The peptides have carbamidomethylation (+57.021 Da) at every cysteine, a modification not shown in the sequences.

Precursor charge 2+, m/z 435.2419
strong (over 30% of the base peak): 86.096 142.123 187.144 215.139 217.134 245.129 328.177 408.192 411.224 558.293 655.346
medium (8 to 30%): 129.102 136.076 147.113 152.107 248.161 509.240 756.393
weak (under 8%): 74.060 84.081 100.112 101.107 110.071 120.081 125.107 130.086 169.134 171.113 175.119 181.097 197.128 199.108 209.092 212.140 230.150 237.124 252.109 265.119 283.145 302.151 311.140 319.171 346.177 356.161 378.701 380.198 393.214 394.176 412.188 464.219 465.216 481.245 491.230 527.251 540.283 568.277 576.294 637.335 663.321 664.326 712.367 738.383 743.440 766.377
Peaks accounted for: 147.113 = y1 +K, 248.161 = y2 +T, 411.224 = y3 +Y, 558.293 = y4 +F, 655.346 = y5 +P, 328.177 = y5++, 756.393 = y6 +T, 378.701 = y6++, 215.139 = b2 +IT, 129.102 = y1-H2O, 130.086 = y1-NH3, 230.150 = y2-H2O, 393.214 = y3-H2O, 540.283 = y4-H2O, 637.335 = y5-H2O, 319.171 = y5-H2O++, 738.383 = y6-H2O, 197.128 = b2-H2O, 187.144 = a2, 171.113 = int TP-CO, 181.097 = int TP-H2O, 199.108 = int TP, 217.134 = int PF-CO, 237.124 = int YT-CO, 245.129 = int PF, 265.119 = int YT, 283.145 = int FY-CO, 311.140 = int FY, 346.177 = int TPF, 394.176 = int FYT-H2O, 408.192 = int PFY, 412.188 = int FYT, 509.240 = int TPFY, 74.060 = immonium T, 84.081 = immonium K-NH3, 86.096 = immonium L/I, 101.107 = immonium K, 120.081 = immonium F, 136.076 = immonium Y
Peptide: ITPFYTK (99%)
Modified residues: none; Elemental formula: C43H64N8O11; Calculated mass: 868.4695 Da; Precursor error: -0.2 ppm; Matched intensity: 87%; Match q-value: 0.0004

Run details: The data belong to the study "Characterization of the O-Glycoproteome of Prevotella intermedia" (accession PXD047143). Biological source: Prevotella intermedia ATCC 25611 = DSM 20706. The sample: strain: ATCC 25611. Digestion enzyme: trypsin. The instrument was Orbitrap Fusion Lumos.